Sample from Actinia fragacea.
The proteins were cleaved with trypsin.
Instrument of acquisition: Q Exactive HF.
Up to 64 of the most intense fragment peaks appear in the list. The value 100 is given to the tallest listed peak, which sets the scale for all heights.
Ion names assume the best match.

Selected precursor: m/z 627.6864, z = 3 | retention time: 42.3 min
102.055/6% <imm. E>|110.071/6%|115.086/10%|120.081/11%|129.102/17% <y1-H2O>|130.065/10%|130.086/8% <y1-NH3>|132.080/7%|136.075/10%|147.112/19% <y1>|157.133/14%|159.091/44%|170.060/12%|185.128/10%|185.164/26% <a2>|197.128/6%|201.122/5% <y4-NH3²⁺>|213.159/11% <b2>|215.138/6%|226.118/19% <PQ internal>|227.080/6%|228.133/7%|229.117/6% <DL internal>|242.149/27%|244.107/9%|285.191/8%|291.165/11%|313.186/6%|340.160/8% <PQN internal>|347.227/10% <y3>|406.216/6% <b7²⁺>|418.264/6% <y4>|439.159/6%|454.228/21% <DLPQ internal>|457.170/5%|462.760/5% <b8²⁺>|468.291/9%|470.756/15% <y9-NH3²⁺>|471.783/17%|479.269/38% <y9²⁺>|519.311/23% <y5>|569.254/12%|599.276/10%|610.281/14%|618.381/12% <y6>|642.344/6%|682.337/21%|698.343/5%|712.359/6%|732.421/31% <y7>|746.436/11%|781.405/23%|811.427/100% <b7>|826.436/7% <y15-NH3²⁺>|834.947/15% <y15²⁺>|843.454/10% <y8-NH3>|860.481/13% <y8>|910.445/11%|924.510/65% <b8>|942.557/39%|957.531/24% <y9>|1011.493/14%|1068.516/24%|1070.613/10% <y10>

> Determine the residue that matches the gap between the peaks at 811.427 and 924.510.
Between the peaks lies a gap of 113.083, matching leucine or isoleucine (L/I), for which the residue mass is 113.084.

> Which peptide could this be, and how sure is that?
LVTRPEDLPQNVTASIK [99%]

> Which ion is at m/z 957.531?
The ion observed at m/z 957.531 is y9. It represents the last 9 residues (PQNVTASIK), charge 1+.